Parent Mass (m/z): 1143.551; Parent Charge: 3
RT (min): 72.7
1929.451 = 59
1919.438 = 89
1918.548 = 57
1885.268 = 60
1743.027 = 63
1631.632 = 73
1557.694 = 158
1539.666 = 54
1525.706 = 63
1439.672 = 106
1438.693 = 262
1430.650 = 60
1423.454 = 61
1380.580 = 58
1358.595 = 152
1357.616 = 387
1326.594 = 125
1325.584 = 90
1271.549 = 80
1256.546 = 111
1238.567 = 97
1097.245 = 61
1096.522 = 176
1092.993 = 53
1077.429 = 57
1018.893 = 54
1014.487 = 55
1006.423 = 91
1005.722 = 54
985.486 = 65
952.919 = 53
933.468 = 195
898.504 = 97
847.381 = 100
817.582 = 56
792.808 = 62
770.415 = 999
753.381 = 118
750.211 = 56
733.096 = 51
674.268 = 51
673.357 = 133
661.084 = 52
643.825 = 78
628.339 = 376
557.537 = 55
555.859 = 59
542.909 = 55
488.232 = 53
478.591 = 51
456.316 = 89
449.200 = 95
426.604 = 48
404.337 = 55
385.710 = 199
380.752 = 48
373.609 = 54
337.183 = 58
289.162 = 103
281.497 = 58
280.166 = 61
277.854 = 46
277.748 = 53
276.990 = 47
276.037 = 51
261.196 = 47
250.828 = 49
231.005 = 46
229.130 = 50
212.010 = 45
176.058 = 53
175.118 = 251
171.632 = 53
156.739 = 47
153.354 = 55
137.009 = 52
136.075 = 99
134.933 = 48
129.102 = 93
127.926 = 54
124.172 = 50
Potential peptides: {"KSPIFGPEEVN(+0.98)SVEGNSVSITC(+57.02)YYPPTSVNR": "50%", "KSPIFGPEEVNSVEGN(+0.98)SVSITC(+57.02)YYPPTSVNR": "30%", "KSPIFGPEEVNSVEGNSVSITC(+57.02)YYPPTSVNR picked at isotope +1": "10%"}
Measured neutral mass: 3427.631 Da
Explained peaks for the first candidate:
770.415  y7
1357.616  y11
175.118  y1
385.710  y7(2+)
933.468  y8
1096.522  y9
673.357  y6
753.381  y7-NH3
289.162  y2
136.075  imm(Y)
1238.567  y10-H2O
643.825  b12(2+)
985.486  b9
337.183  y6(2+)
229.130  y4-H2O(2+)

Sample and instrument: Species sampled: Homo sapiens. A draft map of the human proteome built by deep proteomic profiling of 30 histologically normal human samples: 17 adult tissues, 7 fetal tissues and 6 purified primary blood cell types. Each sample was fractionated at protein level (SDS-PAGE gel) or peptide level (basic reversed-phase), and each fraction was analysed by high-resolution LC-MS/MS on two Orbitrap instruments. The sample: clinical group: histologically normal; time: adult; material: prostate; extract: basic reversed-phase peptide fractionation; method: basic reversed-phase fractionation, LTQ Orbitrap Elite; fraction: 15. Peptides were fragmented with HCD.